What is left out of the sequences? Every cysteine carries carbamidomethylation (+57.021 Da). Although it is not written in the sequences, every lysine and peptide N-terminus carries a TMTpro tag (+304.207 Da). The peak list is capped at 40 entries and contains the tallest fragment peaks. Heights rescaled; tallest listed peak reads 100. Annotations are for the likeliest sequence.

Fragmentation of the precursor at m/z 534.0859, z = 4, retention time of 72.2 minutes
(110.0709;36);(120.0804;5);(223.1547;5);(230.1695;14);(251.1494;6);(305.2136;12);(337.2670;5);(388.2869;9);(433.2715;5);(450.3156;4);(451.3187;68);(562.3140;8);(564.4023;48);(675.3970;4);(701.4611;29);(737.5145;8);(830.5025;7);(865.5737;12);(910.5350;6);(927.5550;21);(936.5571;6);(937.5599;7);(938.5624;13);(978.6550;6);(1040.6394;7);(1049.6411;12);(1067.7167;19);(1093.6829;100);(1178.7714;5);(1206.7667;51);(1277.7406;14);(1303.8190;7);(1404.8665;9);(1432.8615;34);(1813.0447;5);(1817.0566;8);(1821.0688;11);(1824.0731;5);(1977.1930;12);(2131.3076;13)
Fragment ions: 451.3187 = y1 +K, 564.4023 = y2 +L, 701.4611 = y3 +H, 830.5025 = y4 +E, 927.5550 = y5 +P, 1040.6394 = y6 +L, 737.5145 = b1 +K, 865.5737 = b2 +Q, 978.6550 = b3 +L, 1093.6829 = b4 +D, 1206.7667 = b5 +L, 1303.8190 = b6 +P, 1432.8615 = b7 +E, 910.5350 = y5-NH3, 1178.7714 = a5, 1404.8665 = a7, 223.1547 = internal-HL-CO, 251.1494 = internal-HL, 110.0709 = immonium H, 305.2136 = cleaved tag
Ranking:
* KQLDLPEHLK	0.99
Mods: only the fixed ones; Chemical formula: C79[13C]21H168N18[15N]6O25; Matched intensity: 73%; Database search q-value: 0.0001; Protein match: Riboflavin kinase (Rfk, Q8CFV9); Protein's organism: Mus musculus; Observed mass: 2132.314 Da

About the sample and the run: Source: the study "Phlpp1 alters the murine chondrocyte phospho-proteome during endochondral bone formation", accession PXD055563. Sample species: Mus musculus. Recorded for this sample: material: chondrocytes; extract: total protein (unenriched); fraction: 12. Protease: trypsin. These spectra were measured on Orbitrap Fusion Lumos.